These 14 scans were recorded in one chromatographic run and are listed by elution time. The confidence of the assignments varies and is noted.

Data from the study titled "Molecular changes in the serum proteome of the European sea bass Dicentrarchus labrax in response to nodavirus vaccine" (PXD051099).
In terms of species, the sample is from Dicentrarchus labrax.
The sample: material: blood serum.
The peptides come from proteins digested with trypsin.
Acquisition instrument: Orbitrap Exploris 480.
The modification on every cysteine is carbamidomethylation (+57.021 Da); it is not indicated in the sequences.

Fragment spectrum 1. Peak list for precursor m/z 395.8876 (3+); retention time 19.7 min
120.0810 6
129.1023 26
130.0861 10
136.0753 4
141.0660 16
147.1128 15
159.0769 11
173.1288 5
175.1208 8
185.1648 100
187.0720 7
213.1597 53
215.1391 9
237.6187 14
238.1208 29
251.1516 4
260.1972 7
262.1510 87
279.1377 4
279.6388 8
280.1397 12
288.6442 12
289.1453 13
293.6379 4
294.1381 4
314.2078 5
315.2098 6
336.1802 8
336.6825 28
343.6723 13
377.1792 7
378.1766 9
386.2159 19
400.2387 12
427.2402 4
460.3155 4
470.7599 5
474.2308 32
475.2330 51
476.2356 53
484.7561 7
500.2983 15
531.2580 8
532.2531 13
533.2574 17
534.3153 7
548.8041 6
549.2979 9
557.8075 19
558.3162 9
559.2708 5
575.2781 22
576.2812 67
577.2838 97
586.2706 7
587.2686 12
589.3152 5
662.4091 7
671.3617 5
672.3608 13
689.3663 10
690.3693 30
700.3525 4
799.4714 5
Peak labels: y1 (147.1128); y2 (260.1972); y4 (534.3153); y5 (662.4091); y6 (799.4714); y6^2 (400.2387); y8^2 (500.2983); y9^2 (557.8075); b2 (187.0720); y1-H2O (129.1023); y1-NH3 (130.0861); y9-H2O^2 (548.8041); y9-NH3^2 (549.2979); a2 (159.0769)
Peptide matches:
- ADSLHKHHLK (90%)
Matched intensity: 14%
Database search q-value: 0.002
Order not fixed by the main ion series: S3-L4

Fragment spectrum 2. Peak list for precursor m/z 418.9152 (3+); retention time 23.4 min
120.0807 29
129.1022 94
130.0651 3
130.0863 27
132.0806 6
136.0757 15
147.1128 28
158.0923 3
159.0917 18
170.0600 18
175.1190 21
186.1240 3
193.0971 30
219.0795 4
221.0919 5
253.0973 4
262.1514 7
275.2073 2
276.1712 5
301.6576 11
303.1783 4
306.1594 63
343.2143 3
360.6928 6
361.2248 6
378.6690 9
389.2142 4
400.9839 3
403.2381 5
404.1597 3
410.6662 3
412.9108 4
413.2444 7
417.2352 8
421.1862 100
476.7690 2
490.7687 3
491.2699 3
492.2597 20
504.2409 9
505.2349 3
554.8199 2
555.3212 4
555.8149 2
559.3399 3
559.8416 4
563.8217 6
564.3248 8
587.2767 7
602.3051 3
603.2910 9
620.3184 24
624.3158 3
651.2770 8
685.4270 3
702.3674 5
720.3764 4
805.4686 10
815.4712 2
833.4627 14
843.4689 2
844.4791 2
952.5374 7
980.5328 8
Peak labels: y1 (147.1128); y2 (275.2073); y9^2 (559.3399); b6 (720.3764); b6^2 (360.6928); b7 (833.4627); b7^2 (417.2352); b8 (980.5328); b8^2 (490.7687); b9^2 (554.8199); y1-H2O (129.1022); y1-NH3 (130.0863); b6-H2O (702.3674); a7 (805.4686); a8 (952.5374); precursor-H2O^3 (412.9108); precursor-NH3^3 (413.2444); Imm-F (120.0807); b8^2 M+1 (491.2699); y9^2 M+1 (559.8416)
Peptide matches:
- HERPISLFKK (98%)
Matched intensity: 36%
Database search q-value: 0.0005
Order not fixed by the main ion series: E2-S6

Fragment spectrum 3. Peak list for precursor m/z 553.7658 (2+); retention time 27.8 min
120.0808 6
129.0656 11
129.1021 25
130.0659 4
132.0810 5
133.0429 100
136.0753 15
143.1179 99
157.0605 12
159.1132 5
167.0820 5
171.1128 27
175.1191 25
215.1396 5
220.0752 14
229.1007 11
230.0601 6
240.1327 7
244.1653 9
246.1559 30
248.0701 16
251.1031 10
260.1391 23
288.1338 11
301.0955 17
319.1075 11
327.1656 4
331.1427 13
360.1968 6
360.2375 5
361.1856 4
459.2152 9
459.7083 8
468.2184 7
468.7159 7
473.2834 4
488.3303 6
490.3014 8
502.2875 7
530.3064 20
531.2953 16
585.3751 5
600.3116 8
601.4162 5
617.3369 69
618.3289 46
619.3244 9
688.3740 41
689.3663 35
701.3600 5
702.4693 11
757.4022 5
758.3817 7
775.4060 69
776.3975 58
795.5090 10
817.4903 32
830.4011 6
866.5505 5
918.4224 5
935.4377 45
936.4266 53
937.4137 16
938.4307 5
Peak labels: y1 (175.1191); y2 (246.1559); y3 (361.1856); y5 (531.2953); y6 (618.3289); y7 (689.3663); y8 (776.3975); y9 (936.4266); y9^2 (468.7159); b2 (171.1128); b3 (331.1427); y6-H2O (600.3116); y8-H2O (758.3817); y9-H2O (918.4224); y9-H2O^2 (459.7083); a2 (143.1179); int. CSA (319.1075); Imm-C(cam) (133.0429)
Peptide matches:
- GICSASGLN(deam)AR (80%)

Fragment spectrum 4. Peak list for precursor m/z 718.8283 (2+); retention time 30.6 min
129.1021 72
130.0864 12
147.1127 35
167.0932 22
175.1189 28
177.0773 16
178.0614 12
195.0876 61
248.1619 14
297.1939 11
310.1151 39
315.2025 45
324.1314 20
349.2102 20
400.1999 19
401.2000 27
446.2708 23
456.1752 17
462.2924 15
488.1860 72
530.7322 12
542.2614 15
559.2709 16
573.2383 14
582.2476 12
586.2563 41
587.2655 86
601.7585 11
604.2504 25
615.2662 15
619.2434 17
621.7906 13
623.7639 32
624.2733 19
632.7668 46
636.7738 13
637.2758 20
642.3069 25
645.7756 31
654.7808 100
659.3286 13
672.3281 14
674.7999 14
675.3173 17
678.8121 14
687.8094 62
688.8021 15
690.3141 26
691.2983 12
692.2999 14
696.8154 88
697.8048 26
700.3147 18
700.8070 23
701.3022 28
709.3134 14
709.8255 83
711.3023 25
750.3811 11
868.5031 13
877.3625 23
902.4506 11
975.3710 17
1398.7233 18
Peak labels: y1 (147.1127); y2 (248.1619); y3 (349.2102); y4 (462.2924); y5 (615.2662); y10^2 (621.7906); y11^2 (690.3141); b2 (195.0876); b3 (310.1151); b6 (659.3286); b8 (975.3710); b8^2 (488.1860); b11^2 (645.7756); y1-H2O (129.1021); y1-NH3 (130.0864); b2-H2O (177.0773); b10-H2O^2 (586.2563); b11-H2O^2 (636.7738); a2 (167.0932); precursor-H2O^2 (709.8255); b11-H2O^2 M+1 (637.2758)
Peptide matches:
- GHDVHLYDITTK with a calcium ion in place of two protons (+37.947 Da); the site is not settled (90%)

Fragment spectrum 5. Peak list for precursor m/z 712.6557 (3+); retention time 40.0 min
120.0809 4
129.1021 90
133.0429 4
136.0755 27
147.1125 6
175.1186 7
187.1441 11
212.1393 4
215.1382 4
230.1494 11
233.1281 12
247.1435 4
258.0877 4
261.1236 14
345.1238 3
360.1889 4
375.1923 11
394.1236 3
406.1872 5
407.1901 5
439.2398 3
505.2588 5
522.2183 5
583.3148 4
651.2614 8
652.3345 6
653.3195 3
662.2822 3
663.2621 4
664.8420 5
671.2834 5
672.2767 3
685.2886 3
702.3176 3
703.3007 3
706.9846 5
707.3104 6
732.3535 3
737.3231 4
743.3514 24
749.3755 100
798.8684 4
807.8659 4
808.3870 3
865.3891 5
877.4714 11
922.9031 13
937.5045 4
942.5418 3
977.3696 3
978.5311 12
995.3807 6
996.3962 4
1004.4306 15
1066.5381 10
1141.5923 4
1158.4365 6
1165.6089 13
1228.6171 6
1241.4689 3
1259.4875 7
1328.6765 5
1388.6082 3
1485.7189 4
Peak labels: y1 (175.1186); y3 (406.1872); y4 (505.2588); y5 (652.3345); y6 (749.3755); y6^2 (375.1923); y7 (877.4714); y7^2 (439.2398); y8 (978.5311); y9 (1141.5923); y10 (1228.6171); y12 (1485.7189); y12^2 (743.3514); y13^2 (807.8659); y14^2 (865.3891); y15^2 (922.9031); y16^2 (1004.4306); b3 (407.1901); b4 (522.2183); b5 (651.2614); b8 (995.3807); b9 (1158.4365); b10 (1259.4875); y6-NH3 (732.3535); y13-H2O^2 (798.8684); b8-H2O (977.3696); b10-H2O (1241.4689); b11-H2O^2 (685.2886); precursor-NH3^3 (706.9846); int. TK-H2O (212.1393); int. TK (230.1494); int. FV (247.1435); int. PCS (345.1238); int. YDD (394.1236); Imm-F (120.0809); Imm-C(cam) (133.0429); Imm-Y (136.0755)
Peptide matches:
- KYDDQ(deam)PCSYTKPFVCAR (99%)
Matched intensity: 60%
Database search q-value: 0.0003
Order not fixed by the main ion series: P6-C7, C15-A16

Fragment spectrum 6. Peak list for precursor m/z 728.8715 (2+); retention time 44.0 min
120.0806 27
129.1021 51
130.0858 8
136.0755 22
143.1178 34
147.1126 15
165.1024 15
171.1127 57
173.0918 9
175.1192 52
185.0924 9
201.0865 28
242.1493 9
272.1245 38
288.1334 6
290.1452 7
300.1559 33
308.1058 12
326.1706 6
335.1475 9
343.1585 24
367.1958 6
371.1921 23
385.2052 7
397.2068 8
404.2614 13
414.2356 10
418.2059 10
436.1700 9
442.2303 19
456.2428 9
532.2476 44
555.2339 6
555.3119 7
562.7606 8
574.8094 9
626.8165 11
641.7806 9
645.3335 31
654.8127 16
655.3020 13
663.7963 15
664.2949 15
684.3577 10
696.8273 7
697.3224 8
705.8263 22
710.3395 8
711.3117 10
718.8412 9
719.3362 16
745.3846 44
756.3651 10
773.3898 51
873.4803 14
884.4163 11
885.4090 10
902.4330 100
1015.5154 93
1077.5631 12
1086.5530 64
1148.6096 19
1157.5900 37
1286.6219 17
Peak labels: y1 (175.1192); y2 (290.1452); y3 (418.2059); y4 (532.2476); y5 (645.3335); y6 (773.3898); y7 (902.4330); y8 (1015.5154); y9 (1086.5530); y10 (1157.5900); y11 (1286.6219); b2 (171.1127); b3 (300.1559); b4 (371.1921); b5 (442.2303); b6 (555.3119); b7 (684.3577); y6-NH3 (756.3651); y7-H2O (884.4163); y7-NH3 (885.4090); a2 (143.1178); a5 (414.2356); int. AE-CO (173.0918); int. AE (201.0865); int. QI (242.1493); int. AEA (272.1245); int. AEAA (343.1585); int. EAAL (385.2052)
Peptide matches:
- VAEAALEQINQDR (75%)

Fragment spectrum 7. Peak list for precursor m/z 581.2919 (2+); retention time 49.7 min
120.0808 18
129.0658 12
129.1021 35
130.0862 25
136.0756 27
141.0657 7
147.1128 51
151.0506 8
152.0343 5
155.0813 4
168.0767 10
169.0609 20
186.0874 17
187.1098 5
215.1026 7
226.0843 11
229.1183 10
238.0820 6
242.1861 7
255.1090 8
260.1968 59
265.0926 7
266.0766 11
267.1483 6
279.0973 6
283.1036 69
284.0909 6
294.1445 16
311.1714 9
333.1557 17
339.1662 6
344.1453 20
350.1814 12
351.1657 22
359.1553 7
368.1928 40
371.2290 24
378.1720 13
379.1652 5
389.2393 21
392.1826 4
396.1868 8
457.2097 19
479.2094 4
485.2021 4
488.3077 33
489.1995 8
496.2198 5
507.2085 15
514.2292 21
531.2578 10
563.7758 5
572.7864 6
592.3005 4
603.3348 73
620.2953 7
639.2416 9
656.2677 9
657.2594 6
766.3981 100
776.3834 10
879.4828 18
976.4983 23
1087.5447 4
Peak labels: y1 (147.1128); y2 (260.1968); y3 (389.2393); y4 (488.3077); y5 (603.3348); y6 (766.3981); y7 (879.4828); y8 (976.4983); b2 (186.0874); b3 (283.1036); b4 (396.1868); y1-H2O (129.1021); y1-NH3 (130.0862); y2-H2O (242.1861); y3-H2O (371.2290); b2-H2O (168.0767); b2-NH3 (169.0609); b3-H2O (265.0926); b3-NH3 (266.0766); b4-NH3 (379.1652); b6-H2O (656.2677); a3 (255.1090); a4 (368.1928); int. DV-CO (187.1098); int. DV (215.1026); int. QN(-nh3) (226.0843); int. VE (229.1183); int. YD (279.0973); int. QN(-nh3)I (339.1662); int. DVE (344.1453); int. IYD (392.1826); int. N(-nh3)IYD (489.1995); int. YDVE (507.2085); Imm-Y (136.0756)
Peptide matches:
- GQN(-nh3)IYDVELK (70%)

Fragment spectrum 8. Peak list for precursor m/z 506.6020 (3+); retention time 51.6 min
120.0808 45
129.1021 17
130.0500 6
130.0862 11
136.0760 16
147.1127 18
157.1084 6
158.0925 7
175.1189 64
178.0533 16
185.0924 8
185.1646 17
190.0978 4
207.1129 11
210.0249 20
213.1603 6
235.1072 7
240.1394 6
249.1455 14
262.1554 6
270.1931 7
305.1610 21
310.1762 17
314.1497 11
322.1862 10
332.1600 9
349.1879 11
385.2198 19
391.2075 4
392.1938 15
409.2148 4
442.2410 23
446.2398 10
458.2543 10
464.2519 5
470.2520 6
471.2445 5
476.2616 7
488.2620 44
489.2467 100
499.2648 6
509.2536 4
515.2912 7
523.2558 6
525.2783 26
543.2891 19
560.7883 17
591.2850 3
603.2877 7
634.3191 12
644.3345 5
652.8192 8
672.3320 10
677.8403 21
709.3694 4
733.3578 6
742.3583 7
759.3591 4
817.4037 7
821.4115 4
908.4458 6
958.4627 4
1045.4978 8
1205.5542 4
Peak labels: y1 (147.1127); y4 (591.2850); y9 (1205.5542); y9^2 (603.2877); y10^2 (652.8192); y11^2 (709.3694); b2 (213.1603); y1-H2O (129.1021); y1-NH3 (130.0862); a2 (185.1646)
Peptide matches:
- VLVDEEKLEWEK picked at isotope +1 (75%)

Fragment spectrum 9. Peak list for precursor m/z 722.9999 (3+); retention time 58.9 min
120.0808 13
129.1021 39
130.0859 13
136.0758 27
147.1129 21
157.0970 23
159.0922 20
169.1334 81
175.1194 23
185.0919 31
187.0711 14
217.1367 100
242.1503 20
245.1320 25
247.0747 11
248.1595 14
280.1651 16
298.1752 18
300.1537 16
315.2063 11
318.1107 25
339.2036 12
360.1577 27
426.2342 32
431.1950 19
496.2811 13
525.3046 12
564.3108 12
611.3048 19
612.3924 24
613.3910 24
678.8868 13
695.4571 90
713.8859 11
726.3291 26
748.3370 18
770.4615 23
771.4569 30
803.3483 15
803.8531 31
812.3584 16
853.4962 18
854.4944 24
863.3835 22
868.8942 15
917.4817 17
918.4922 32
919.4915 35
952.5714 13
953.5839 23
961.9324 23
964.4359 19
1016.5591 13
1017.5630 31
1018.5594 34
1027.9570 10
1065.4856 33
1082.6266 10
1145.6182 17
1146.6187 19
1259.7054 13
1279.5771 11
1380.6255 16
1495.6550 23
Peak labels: y1 (147.1129); y2 (248.1595); y4 (496.2811); y5 (611.3048); y6 (726.3291); y7 (863.3835); y8 (964.4359); y9 (1065.4856); y11 (1279.5771); y12 (1380.6255); y13 (1495.6550); y13^2 (748.3370); y14^2 (812.3584); y15^2 (868.8942); y17^2 (961.9324); b2 (245.1320); b3 (360.1577); b4 (431.1950); y1-H2O (129.1021); y1-NH3 (130.0859); y14-H2O^2 (803.3483); y14-NH3^2 (803.8531); a2 (217.1367); int. DAL (300.1537); int. MDA (318.1107); Imm-F (120.0808)
Peptide matches:
- IMDALQDTDVTTHN(deam)DFTTK (99%)
Matched intensity: 41%
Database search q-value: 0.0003
Order not fixed by the main ion series: I1-M2, D9-V10, F16-T17

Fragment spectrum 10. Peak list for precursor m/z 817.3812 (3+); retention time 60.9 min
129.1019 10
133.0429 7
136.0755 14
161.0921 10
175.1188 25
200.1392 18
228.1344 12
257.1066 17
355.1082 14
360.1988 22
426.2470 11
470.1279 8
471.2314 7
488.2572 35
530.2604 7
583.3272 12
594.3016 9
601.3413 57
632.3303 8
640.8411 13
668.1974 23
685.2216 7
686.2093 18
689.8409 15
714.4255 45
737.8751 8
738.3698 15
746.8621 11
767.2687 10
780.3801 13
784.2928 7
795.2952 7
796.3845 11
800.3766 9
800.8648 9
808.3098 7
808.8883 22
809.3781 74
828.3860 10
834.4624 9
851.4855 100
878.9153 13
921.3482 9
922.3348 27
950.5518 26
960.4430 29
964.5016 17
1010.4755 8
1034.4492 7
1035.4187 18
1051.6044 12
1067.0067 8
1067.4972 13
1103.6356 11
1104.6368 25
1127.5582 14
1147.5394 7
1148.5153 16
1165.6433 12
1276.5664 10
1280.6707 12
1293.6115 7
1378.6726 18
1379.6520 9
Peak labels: y1 (175.1188); y4 (594.3016); y5 (780.3801); y7 (964.5016); y8 (1127.5582); y10 (1378.6726); y10^2 (689.8409); y12^2 (746.8621); y13^2 (828.3860); y14^2 (878.9153); y15^2 (960.4430); y17^2 (1067.0067); b5 (530.2604); a2 (161.0921); Imm-Y (136.0755)
Peptide matches:
- TSQNVYTYGGNHYLAWYQQR picked at isotope +1 (98%)
Matched intensity: 20%
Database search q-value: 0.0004
Order not fixed by the main ion series: T1-Q3, N4-V5, N11-H12, L14-A15, Y17-Q19

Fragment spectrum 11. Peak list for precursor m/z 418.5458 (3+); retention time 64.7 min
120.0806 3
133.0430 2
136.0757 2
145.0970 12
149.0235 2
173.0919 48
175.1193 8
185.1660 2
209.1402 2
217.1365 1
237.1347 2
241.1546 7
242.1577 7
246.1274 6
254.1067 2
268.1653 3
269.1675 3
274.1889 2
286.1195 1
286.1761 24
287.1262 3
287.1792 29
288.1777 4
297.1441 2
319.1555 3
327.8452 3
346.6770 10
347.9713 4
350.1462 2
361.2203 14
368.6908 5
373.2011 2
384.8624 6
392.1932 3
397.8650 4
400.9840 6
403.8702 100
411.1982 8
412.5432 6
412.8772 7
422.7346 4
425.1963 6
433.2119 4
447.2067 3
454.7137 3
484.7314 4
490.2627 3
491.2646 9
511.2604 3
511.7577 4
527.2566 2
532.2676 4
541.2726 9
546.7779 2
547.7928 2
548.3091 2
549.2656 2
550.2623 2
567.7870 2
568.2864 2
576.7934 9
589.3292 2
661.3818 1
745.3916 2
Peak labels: -
Peptide matches: unassigned

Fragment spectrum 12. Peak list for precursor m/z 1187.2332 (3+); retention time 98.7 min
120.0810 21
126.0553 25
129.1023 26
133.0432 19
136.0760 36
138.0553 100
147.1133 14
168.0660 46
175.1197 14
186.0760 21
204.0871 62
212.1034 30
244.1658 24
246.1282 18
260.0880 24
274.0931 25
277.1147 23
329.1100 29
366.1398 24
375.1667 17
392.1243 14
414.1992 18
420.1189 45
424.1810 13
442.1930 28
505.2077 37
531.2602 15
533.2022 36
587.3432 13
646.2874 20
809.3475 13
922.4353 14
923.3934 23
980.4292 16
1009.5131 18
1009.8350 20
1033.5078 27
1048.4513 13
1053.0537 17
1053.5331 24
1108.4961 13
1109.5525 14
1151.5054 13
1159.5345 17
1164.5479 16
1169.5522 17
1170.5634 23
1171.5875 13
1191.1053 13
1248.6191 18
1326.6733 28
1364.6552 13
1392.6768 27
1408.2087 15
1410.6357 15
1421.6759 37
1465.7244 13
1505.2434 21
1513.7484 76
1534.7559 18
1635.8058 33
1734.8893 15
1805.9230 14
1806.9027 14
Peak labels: y1 (147.1133); y2 (244.1658); y9 (1170.5634); y11 (1364.6552); y12 (1421.6759); y13 (1534.7559); y14 (1635.8058); y15 (1734.8893); y16 (1805.9230); y21^2 (1191.1053); y22^2 (1248.6191); y24^2 (1326.6733); y25^2 (1408.2087); y27^2 (1513.7484); b3 (260.0880); b4 (420.1189); b5 (533.2022); y1-H2O (129.1023); y27-NH3^2 (1505.2434); a4 (392.1243); a5 (505.2077); int. PNY (375.1667); int. PNYGV (531.2602); int. PNYGVD (646.2874); Imm-C(cam) (133.0432); Imm-Y (136.0760)
Peptide matches:
- SGDCLPNYGVDYIGELAVTLGGHTCLQWTHPK picked at isotope +1 (99%)
Matched intensity: 43%
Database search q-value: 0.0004
Order not fixed by the main ion series: S1-D3, P6-N7, G9-V10, Y12-L16, G22-H23, T24-H30

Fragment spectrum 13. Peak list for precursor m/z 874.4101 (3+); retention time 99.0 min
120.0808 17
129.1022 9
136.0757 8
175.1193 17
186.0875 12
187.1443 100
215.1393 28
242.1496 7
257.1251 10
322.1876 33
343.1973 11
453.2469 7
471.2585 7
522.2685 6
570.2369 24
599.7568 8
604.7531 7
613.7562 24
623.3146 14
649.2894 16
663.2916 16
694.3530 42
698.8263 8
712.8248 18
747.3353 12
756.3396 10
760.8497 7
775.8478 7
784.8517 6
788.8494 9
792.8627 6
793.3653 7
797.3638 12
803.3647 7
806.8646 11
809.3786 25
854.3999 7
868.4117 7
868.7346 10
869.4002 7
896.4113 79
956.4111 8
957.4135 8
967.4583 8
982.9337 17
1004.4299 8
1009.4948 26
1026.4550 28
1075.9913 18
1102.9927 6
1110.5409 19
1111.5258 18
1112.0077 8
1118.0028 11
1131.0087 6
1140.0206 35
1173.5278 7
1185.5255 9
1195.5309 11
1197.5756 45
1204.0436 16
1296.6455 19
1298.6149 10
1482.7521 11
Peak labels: y1 (175.1193); y2 (322.1876); y4 (522.2685); y5 (623.3146); y6 (694.3530); y7 (809.3786); y8 (896.4113); y9 (1009.4948); y10 (1110.5409); y11 (1197.5756); y12 (1296.6455); y14 (1482.7521); y18^2 (982.9337); y19^2 (1026.4550); y20^2 (1075.9913); y22^2 (1140.0206); y23^2 (1204.0436); b2 (215.1393); b3 (343.1973); b5 (471.2585); y21-NH3^2 (1102.9927); y22-H2O^2 (1131.0087); y23-NH3^2 (1195.5309); b5-H2O (453.2469); a2 (187.1443); precursor-H2O^3 (868.4117); precursor-NH3^3 (868.7346); int. QG (186.0875); int. LQ (242.1496); int. QGA (257.1251); Imm-F (120.0808)
Peptide matches:
- TLQGAVSPMTDSVVSTISDATAEFR, carrying a potassium ion in place of a proton (+37.956 Da) at an undetermined site (90%)

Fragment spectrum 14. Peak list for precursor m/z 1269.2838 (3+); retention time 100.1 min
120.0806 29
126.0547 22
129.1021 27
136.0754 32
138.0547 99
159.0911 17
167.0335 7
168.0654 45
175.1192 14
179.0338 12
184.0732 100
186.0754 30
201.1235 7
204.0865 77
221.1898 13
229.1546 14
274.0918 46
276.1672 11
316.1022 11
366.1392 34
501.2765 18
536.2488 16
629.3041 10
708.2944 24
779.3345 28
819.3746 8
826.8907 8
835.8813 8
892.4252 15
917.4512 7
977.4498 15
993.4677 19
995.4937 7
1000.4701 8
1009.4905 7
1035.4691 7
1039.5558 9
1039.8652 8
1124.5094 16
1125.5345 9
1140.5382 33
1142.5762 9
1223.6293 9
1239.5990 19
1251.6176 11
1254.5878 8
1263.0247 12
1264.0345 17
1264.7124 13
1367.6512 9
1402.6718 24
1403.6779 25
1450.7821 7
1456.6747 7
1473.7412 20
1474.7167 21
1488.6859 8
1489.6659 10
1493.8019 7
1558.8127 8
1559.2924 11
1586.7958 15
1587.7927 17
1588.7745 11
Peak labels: y1 (175.1192); y2 (276.1672); y4 (536.2488); y6 (708.2944); y7 (779.3345); y8 (892.4252); y9 (993.4677); y10 (1140.5382); y11 (1239.5990); y12 (1402.6718); y14 (1586.7958); b2 (201.1235); b12 (1367.6512); y13-NH3 (1456.6747); b9-NH3 (1035.4691); Imm-F (120.0806); Imm-Y (136.0754); y12 M+1 (1403.6779); y14 M+1 (1587.7927)
Peptide matches:
- SLSCLKESFSDLSNTYTTALLAYVFTLAGDMETR picked at isotope +1 (85%)
Matched intensity: 29%
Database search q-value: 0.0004
Order not fixed by the main ion series: S1-L2, S3-L12, S13-L20, L21-A22, G29-D30, M31-E32